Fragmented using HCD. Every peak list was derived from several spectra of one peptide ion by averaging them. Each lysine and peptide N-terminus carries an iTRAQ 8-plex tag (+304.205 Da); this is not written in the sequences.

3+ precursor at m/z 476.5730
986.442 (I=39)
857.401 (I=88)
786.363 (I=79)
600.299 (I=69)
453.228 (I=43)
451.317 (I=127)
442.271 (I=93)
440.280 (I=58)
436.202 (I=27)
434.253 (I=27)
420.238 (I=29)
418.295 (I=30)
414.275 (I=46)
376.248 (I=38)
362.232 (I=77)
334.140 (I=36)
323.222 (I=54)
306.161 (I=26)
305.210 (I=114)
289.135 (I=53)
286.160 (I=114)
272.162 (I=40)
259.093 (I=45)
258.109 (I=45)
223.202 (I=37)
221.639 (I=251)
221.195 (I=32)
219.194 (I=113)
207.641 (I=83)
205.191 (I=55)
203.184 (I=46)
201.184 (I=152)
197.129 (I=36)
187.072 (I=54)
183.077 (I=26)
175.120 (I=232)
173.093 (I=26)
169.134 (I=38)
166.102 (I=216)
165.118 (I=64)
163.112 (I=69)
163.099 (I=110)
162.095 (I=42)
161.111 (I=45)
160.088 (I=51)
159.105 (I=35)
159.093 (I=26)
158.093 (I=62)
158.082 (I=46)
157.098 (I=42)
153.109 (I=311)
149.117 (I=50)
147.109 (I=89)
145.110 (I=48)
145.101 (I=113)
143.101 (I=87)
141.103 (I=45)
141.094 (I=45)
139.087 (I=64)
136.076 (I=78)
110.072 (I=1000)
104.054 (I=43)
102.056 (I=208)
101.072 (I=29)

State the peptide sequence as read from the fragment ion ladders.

Converting the precursor at m/z 476.5730 (3+) to neutral mass gives 1426.697 Da.

y ions in order from the C-terminus, measured from water plus a proton (19.018):
y1 175.120: +156.102 = R
y2 306.161: +131.041 = M
y3 453.228: +147.067 = F
y4 600.299: +147.071 = F
y 786.363: +186.064 = maybe W, or A + D, or E + G; order not shown
y 857.401: +71.038 = A
y 986.442: +129.041 = E
Gap between the last y ion and the whole peptide (MH+): 441.26 = H with the terminal +304.21

What the steps support is HEA{186.064}FFMR; they leave the rest open.

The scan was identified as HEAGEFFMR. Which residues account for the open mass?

186.064 = GE (calculated 186.064)
Peptide mass: 1426.697 Da (calculated).

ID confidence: almost certain
Assignments: 110.072 -> immonium H, 221.639 -> b1²⁺, 175.120 -> y1, 102.056 -> immonium E, 286.160 -> b2²⁺, 305.210 -> whole tag, 442.271 -> b1, 857.401 -> y7, 786.363 -> y6, 600.299 -> y4, 158.093 -> y1-NH3, 187.072 -> int. GE, 289.135 -> y2-NH3, 414.275 -> a1, 258.109 -> int. EAG, 104.054 -> immonium M, 453.228 -> y3, 986.442 -> y8, 334.140 -> int. GEF, 436.202 -> y3-NH3, 306.161 -> y2